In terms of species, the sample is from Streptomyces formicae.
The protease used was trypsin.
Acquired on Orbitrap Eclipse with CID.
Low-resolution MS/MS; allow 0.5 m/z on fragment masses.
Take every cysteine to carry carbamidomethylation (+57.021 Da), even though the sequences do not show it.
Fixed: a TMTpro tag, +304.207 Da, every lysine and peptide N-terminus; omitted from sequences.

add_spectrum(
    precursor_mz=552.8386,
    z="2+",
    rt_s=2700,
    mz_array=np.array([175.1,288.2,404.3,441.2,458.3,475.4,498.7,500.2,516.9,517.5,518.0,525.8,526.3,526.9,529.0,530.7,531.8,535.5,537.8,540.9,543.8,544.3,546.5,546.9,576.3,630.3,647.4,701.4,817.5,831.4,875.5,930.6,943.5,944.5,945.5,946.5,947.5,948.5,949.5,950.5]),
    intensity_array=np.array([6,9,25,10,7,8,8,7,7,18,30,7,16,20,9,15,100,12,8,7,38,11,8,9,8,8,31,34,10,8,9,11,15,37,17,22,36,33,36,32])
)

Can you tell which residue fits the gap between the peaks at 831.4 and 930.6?
Peak-to-peak difference 99.2; matches valine (V), residue mass 99.1.

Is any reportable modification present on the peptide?
None.

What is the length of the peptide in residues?
Residues: 8.

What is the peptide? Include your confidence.
VATAPSVR 90% or VALIDGGR 5%
More than one peptide fits the precursor and some of the fragments.

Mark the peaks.
y1: 175.1
y4: 458.3
y6: 630.3
y7: 701.4
b1: 404.3
b2: 475.4
b3: 576.3
b4: 647.4
b6: 831.4
b7: 930.6
y4-NH3: 441.2
precursor-H2O^2: 543.8

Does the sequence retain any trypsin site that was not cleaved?
Missed sites: 0.

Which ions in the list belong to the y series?
y1, y4, y6 and y7.

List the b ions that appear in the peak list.
b1, b2, b3, b4, b6 and b7.

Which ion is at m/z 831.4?
Ion: b6. m/z: 831.4. Corresponds to the first 6 residues (VATAPS), charge 1+.